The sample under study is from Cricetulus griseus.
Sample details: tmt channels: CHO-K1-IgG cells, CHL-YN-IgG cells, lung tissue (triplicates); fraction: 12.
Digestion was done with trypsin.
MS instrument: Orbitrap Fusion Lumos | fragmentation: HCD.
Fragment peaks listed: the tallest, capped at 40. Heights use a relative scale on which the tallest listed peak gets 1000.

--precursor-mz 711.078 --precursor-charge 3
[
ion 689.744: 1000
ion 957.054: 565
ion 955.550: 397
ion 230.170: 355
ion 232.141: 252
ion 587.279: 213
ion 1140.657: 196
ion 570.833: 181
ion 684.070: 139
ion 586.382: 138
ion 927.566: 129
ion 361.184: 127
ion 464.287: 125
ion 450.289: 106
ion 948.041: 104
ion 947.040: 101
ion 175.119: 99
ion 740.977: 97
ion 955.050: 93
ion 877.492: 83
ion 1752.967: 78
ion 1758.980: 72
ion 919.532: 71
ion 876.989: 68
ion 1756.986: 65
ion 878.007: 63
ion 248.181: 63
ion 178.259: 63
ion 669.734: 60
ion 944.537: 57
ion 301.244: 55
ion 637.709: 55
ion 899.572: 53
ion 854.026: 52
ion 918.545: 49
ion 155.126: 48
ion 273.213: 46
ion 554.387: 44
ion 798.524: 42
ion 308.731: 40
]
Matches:
1. [+229.1629]-M[+15.9949]K[+229.1629]QEPVK[+229.1629]PEEGR [99%]
Calculated monoisotopic mass: 2130.2076 Da | Explained intensity: 49% | Bonds covered: 7 of 11 | Measured neutral mass: 2130.212 Da | Order not fixed by the main ion series: K2-E4, P5-V6, P8-E9
Fragment annotation:
- 175.119: y1
- 232.141: y2
- 361.184: y3
- 587.279: y5
- 944.537: y6
- 1140.657: y8
- 570.833: y8 2+
- 878.007: y11 2+
- 798.524: b3-CH4SO
- 927.566: b4-CH4SO
- 689.744: precursor-CH4SO 3+
- 554.387: internal-PVK[+229.1629]
- 230.170: whole tag